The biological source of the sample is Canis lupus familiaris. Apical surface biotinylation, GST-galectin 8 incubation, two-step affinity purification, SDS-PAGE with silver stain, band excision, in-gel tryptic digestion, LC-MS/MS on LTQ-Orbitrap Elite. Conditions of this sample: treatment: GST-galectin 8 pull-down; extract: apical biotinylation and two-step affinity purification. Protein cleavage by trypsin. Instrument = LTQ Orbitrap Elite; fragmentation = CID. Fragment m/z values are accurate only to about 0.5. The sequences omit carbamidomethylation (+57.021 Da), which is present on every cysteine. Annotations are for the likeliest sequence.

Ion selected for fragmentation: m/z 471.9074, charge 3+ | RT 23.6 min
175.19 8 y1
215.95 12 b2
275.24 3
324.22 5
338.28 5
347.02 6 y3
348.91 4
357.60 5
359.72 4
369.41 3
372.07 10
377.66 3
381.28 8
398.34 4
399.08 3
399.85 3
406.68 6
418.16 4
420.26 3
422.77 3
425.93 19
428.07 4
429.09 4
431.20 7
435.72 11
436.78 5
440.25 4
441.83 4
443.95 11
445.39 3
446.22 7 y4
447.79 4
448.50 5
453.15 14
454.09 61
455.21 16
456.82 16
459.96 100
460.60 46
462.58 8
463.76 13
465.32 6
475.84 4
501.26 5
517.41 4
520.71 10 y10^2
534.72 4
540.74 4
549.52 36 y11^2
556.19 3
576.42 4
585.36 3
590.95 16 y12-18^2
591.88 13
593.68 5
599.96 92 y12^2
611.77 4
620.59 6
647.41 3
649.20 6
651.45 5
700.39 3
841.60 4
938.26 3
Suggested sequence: SQTGALHTTAVGDR
Match confidence: 0.99
Modified residues: none
Chemical formula: C57H96N20O22
Calculated monoisotopic mass: 1412.7008 Da
Backbone bonds with an ion: 6 of 13
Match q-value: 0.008
From protein: Transmembrane protein 41B (TMEM41B, A0A8C0RER8)
Residues: 10-23